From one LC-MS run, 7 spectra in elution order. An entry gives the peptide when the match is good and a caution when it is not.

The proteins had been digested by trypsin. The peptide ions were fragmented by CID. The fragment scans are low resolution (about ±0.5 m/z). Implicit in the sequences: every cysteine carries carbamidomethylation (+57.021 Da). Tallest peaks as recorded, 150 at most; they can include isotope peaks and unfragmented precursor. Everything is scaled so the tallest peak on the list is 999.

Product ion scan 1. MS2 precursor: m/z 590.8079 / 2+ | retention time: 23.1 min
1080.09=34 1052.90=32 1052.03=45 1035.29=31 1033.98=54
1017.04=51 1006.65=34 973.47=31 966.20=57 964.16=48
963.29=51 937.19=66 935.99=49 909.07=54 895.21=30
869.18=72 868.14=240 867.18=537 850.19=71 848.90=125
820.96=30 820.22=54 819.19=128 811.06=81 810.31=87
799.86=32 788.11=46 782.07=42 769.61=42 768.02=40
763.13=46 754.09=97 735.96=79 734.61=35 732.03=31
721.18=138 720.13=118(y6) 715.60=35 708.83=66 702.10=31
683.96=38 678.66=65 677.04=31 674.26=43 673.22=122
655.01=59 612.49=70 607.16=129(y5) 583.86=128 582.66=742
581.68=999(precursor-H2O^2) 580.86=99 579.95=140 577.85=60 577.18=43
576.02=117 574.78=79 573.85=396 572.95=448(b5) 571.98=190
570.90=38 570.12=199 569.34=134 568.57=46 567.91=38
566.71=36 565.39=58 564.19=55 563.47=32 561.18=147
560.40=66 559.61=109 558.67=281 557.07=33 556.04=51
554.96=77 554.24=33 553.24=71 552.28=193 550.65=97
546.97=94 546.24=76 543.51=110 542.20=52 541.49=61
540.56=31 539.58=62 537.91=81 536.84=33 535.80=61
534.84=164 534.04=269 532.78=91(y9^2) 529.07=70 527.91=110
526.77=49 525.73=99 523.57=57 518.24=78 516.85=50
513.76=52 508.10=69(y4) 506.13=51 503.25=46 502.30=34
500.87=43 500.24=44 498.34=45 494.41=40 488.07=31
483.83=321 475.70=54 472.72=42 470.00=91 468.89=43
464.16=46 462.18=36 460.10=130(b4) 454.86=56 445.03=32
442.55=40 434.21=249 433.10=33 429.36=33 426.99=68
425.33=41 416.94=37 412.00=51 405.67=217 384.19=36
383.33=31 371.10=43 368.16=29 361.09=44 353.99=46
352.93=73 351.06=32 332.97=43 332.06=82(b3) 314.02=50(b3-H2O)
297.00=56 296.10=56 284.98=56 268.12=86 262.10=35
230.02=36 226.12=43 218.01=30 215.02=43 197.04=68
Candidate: DESKIVTTMR as its M+1 isotope (20%); or SSSAAAVFERR (15%)
Observed mass: 1179.601 Da (M+1 peak)

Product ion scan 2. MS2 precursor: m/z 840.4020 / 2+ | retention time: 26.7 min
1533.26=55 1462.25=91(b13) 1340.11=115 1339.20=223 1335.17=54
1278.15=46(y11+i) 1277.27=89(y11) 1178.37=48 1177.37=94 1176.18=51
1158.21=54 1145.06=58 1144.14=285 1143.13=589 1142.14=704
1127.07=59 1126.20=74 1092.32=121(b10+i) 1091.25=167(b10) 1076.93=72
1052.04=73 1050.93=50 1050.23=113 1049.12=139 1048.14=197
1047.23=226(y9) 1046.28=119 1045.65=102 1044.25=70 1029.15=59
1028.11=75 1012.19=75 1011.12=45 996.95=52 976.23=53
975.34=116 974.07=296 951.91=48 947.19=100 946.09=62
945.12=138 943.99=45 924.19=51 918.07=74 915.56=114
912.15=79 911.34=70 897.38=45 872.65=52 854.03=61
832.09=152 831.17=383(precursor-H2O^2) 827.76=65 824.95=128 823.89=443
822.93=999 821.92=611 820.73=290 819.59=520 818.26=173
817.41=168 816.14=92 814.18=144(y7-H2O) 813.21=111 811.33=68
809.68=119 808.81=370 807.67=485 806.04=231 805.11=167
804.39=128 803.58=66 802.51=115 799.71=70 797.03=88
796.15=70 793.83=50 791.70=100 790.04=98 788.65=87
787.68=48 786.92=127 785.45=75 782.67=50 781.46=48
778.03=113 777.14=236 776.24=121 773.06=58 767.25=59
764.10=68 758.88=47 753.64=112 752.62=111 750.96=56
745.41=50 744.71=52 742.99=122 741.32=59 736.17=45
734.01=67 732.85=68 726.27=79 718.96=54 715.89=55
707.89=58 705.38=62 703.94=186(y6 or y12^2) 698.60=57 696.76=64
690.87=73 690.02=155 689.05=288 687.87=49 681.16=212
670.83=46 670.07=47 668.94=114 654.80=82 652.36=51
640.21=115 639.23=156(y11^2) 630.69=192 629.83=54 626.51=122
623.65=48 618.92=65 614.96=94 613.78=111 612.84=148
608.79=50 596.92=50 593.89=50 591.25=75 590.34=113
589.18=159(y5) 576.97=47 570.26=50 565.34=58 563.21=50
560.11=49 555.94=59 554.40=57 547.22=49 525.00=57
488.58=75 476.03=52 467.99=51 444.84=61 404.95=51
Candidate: SSVETETNKDLEEAK (65%)
Observed mass: 1678.789 Da

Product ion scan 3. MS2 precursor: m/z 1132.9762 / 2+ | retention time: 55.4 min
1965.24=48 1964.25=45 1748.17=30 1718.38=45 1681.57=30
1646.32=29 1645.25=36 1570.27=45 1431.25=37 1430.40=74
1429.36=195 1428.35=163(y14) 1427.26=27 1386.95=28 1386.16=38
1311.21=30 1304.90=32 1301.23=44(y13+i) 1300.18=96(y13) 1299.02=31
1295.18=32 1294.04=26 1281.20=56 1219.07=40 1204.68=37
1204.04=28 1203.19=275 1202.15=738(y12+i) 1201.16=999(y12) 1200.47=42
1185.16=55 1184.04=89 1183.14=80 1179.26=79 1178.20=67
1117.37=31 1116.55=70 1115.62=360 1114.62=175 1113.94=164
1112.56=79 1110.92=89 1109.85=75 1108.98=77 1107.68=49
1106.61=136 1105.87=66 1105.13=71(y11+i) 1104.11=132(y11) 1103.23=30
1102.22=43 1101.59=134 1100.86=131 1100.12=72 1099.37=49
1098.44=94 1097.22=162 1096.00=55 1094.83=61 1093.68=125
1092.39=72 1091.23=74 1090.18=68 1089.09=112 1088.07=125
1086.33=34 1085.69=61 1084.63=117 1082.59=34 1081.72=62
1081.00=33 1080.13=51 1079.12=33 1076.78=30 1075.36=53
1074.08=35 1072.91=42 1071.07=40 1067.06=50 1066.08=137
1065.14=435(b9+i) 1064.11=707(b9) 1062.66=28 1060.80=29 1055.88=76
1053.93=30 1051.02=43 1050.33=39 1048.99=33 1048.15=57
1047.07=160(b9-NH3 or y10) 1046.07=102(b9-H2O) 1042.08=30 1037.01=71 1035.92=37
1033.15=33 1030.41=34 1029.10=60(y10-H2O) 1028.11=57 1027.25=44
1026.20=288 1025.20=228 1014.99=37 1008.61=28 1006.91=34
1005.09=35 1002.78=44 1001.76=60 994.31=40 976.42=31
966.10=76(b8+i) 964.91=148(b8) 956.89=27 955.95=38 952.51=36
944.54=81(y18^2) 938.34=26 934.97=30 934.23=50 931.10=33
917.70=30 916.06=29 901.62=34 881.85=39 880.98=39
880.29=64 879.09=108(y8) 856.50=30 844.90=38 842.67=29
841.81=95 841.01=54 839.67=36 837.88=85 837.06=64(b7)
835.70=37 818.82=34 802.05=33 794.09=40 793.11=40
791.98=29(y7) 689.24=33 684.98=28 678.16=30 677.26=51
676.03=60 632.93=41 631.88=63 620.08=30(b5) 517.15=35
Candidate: DFDIEGCQVPGPASCN(deam)SEPGK (90%)
Observed mass: 2263.938 Da

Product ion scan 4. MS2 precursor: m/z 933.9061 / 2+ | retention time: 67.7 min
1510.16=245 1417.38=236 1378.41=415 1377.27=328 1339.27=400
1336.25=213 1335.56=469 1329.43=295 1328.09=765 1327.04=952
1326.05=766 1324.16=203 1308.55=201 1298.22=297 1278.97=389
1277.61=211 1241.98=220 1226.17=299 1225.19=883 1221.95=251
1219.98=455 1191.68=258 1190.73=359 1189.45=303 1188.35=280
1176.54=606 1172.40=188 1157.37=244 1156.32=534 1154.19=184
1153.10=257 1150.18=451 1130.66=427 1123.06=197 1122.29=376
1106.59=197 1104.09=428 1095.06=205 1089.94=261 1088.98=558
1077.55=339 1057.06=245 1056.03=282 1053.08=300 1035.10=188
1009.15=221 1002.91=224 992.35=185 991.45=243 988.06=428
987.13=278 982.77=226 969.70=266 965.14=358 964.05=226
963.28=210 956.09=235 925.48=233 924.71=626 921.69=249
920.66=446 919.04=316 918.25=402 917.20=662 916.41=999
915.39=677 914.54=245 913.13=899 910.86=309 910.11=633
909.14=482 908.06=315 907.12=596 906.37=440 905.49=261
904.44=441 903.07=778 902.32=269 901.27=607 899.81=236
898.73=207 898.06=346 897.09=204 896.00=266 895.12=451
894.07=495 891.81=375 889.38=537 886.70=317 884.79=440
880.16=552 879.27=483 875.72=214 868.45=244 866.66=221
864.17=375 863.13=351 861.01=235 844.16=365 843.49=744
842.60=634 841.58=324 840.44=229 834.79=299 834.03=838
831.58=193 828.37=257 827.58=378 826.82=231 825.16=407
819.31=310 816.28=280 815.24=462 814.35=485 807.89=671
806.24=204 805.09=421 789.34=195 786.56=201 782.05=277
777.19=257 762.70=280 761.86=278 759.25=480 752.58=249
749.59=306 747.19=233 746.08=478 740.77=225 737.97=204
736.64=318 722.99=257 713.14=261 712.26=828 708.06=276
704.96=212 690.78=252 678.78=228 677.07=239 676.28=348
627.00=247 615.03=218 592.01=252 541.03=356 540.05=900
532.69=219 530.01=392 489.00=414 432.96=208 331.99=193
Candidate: no peptide assigned
Observed mass: 1865.798 Da

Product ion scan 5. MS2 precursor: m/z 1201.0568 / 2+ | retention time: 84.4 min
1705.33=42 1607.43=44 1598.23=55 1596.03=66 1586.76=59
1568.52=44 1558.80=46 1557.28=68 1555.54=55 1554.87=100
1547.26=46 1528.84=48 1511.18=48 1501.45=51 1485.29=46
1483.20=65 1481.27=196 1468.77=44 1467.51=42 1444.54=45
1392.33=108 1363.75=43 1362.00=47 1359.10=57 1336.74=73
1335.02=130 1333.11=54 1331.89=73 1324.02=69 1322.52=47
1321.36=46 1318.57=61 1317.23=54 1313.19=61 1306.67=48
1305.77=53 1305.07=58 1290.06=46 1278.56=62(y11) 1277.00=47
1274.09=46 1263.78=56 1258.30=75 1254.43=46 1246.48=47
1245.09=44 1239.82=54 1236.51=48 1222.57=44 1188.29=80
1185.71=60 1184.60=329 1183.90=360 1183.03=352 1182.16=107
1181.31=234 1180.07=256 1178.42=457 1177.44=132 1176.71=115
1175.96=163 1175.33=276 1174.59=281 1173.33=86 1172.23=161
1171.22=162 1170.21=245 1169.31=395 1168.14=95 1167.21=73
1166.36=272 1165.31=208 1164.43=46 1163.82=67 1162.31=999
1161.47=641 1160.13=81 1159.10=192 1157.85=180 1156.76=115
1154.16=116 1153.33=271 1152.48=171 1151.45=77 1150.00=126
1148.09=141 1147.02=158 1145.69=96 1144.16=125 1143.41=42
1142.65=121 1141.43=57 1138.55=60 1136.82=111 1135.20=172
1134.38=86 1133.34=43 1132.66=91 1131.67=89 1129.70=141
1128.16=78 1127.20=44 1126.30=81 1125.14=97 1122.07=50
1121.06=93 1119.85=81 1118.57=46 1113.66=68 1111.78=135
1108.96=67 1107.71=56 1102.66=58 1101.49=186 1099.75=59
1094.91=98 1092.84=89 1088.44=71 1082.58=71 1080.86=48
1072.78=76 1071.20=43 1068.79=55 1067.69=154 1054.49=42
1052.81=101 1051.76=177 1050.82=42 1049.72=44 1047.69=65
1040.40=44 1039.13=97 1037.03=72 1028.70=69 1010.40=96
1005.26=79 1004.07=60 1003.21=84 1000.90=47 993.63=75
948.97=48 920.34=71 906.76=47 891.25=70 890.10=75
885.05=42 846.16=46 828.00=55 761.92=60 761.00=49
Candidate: SLGSTGGMNVFAQM(ox)IEEADGLEK as its M+1 isotope (15%); or SLGSTGGM(ox)NVFAQMIEEADGLEK as its M+1 isotope (15%)
Observed mass: 2400.099 Da (M+1 peak)

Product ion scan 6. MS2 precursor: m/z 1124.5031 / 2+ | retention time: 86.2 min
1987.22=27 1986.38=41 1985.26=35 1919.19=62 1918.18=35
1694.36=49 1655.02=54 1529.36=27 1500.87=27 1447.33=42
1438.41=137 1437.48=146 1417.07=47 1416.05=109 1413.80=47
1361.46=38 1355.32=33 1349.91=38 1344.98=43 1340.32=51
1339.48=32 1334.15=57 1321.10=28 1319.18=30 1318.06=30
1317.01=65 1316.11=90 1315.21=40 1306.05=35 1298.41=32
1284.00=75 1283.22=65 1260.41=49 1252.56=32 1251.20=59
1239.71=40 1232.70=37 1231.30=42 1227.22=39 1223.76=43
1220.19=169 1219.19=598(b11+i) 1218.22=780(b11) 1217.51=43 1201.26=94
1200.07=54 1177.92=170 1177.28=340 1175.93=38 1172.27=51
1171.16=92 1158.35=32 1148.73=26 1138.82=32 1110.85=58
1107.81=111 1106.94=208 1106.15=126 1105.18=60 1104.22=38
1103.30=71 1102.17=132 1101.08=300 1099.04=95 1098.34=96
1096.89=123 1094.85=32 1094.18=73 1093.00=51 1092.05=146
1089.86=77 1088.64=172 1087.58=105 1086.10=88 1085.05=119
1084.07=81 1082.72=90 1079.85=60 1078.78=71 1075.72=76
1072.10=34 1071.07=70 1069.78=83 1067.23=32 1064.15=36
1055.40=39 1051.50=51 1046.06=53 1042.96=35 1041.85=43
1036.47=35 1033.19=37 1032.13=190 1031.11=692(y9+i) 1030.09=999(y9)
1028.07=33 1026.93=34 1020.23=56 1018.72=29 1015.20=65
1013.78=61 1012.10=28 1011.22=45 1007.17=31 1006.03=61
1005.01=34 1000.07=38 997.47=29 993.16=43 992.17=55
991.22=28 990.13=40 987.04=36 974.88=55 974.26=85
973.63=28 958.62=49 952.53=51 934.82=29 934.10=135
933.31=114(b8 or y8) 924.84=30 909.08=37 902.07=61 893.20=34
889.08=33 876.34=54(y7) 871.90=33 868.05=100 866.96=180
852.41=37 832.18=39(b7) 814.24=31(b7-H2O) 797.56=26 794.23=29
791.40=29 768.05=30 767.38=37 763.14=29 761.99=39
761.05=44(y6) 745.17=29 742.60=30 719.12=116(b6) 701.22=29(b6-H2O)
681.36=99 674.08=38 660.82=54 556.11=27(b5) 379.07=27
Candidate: SEIPEYLTGEVPGDYGYDPF (25%)
Observed mass: 2246.992 Da

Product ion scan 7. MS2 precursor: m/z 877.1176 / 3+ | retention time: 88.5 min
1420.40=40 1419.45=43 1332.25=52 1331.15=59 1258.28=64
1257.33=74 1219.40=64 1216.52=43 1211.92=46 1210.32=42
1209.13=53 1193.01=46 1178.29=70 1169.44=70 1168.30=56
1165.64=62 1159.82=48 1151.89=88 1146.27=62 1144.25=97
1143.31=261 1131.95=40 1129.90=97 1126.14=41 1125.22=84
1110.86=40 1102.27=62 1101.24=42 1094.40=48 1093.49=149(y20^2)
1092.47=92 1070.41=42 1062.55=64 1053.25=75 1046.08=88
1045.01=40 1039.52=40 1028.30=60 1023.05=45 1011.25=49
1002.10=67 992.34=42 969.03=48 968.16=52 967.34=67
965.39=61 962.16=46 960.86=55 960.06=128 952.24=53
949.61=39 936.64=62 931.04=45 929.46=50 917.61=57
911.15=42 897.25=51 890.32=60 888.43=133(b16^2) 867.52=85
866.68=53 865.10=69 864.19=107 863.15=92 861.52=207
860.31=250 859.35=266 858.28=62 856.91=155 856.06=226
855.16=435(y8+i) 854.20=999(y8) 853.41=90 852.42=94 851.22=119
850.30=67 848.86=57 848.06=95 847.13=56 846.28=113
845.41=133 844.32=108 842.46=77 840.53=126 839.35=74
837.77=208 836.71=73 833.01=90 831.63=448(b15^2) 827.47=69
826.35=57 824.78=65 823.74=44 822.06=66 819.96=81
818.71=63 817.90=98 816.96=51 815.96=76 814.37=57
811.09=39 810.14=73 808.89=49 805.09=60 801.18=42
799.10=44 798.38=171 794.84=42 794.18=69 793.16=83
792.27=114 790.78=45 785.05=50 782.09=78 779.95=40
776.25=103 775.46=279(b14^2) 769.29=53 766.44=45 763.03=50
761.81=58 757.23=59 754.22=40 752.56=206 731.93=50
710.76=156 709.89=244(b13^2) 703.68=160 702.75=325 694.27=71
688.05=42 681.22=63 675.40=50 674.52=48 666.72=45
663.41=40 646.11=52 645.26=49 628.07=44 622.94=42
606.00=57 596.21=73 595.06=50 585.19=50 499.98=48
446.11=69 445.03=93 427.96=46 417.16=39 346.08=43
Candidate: VVFVPNYNVSVAEMLIPGSELSQH (85%)
Observed mass: 2628.331 Da; Termini: one end was not made by the enzyme